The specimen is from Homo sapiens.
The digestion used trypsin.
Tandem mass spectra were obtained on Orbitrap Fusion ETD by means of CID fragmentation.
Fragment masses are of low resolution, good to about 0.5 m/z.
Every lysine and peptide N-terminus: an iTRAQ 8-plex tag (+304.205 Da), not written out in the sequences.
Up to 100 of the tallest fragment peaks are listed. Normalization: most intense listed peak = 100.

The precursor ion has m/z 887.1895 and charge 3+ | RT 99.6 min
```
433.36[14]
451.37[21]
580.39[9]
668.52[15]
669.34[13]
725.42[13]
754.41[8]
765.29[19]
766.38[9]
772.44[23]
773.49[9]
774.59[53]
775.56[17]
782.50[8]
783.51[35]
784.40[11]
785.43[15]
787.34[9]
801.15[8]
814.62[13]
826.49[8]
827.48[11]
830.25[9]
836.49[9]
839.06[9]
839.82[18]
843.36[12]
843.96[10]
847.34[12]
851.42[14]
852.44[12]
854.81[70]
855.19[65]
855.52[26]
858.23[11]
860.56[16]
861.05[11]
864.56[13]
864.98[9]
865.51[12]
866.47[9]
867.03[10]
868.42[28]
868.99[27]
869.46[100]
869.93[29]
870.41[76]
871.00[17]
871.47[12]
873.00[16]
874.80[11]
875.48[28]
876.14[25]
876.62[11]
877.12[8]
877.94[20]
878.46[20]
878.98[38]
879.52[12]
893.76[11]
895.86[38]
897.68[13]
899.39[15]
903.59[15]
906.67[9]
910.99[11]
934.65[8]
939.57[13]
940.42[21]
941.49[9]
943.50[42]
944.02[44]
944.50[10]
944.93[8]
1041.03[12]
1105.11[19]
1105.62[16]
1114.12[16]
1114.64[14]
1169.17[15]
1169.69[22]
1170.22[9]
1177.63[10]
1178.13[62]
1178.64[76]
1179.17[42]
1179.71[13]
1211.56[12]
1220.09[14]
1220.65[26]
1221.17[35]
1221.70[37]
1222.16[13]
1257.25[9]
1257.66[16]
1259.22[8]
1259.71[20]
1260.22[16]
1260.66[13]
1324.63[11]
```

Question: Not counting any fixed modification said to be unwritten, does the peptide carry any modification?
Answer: No, nothing to report.

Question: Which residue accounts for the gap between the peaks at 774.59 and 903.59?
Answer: Subtraction gives 129.00, which matches the residue mass of glutamate (E) (129.04).

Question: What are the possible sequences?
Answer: QFSSADEAALKEPIIK
Probability: 0.90
Other possibilities: QFSSDAEAALKEPIIK (confidence 0.10)
These differ by one swap of neighbours.

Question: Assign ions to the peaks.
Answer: [(451.37, "y1"), (774.59, "y4"), (903.59, "y5"), (860.56, "y10++"), (1114.12, "y15++"), (580.39, "b2"), (754.41, "b4"), (940.42, "b6"), (1211.56, "b9"), (1324.63, "b10"), (878.98, "b11++"), (943.50, "b12++"), (433.36, "b1 or y1-H2O"), (1105.11, "b15++ or y15-H2O++"), (775.56, "y4 isotope"), (941.49, "b6 isotope")]

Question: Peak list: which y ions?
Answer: y1, y4, y5, y10 and y15.

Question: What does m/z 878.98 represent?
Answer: The ion observed at m/z 878.98 is b11++. It represents the first 11 residues (QFSSADEAALK), charge 2+.